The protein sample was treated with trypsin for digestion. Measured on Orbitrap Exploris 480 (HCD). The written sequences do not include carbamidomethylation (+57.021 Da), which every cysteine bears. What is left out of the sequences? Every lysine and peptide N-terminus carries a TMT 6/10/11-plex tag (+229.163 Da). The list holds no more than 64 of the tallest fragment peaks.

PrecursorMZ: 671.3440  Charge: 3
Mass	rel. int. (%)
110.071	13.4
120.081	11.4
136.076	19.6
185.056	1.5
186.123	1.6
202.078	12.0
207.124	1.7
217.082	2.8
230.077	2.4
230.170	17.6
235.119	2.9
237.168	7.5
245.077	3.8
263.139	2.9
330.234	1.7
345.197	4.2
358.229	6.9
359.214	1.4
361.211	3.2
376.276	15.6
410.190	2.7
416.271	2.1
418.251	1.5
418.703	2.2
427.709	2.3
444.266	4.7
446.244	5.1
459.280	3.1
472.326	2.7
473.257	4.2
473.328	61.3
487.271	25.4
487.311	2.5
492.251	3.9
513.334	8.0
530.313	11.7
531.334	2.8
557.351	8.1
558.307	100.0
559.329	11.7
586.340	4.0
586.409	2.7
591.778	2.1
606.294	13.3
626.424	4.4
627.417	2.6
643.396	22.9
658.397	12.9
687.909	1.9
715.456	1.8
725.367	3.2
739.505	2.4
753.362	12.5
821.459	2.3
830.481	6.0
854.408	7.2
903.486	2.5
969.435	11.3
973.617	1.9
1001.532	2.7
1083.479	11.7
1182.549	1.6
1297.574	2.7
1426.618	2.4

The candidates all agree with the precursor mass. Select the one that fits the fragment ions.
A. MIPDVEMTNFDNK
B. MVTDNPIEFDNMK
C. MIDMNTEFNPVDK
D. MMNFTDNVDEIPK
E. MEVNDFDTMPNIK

D. For the b and y ions, the match counts are 2 for A, 2 for B, 2 for C, 17 for D and 2 for E.

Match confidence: very high, 99%
Annotated peaks:
y1: 376.276
y2: 473.328
y2++: 237.168
y3: 586.409
y4: 715.456
y4++: 358.229
y5: 830.481
b1: 361.211
b2: 492.251
b3: 606.294
b4: 753.362
b5: 854.408
b6: 969.435
b7: 1083.479
b8: 1182.549
b9: 1297.574
b10: 1426.618
a4: 725.367
Imm-F: 120.081
cleaved tag: 230.170